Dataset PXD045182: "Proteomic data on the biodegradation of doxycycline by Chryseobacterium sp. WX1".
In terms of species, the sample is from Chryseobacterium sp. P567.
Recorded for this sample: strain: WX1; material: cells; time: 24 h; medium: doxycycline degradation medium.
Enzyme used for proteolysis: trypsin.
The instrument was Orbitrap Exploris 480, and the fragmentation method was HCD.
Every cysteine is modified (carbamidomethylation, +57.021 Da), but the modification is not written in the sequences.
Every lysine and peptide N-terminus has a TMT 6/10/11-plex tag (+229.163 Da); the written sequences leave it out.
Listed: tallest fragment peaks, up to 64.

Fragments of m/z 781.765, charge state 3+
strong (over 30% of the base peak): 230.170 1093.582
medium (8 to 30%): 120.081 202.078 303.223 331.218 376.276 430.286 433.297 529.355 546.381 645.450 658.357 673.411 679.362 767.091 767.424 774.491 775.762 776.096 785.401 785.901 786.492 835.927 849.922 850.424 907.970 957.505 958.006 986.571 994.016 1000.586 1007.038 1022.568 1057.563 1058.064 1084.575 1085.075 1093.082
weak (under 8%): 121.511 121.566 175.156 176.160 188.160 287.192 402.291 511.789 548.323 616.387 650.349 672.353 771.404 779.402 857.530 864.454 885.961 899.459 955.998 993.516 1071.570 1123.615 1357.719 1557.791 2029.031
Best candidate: TVVSGIAESFTPEEVIGK with a sodium ion in place of a proton (+21.982 Da); the site is not settled
Confidence: good
Protein match: Methionine--tRNA ligase (metG, A0AAD0YSA4) | Location: 619-636 | Observed mass: 2342.273 Da
Fragment annotation:
mz,ion
120.081,imm F
230.170,whole tag
303.223,a1
331.218,b1
376.276,y1
402.291,a2
430.286,b2
433.297,y2
511.789,y7(2+)
529.355,b3
546.381,y3
616.387,b4
645.450,y4
673.411,b5
679.362,y10(2+)
774.491,y5
775.762,precursor-H2O(3+)
776.096,precursor-NH3(3+)
779.402,y12(2+)
786.492,b6
857.530,b7
864.454,y14(2+)
899.459,y15-NH3(2+)
907.970,y15(2+)
957.505,y16(2+)
958.006,y16(2+) M+1
986.571,b8
1007.038,y17(2+)
1022.568,y7
1123.615,y8
1357.719,y10
1557.791,y12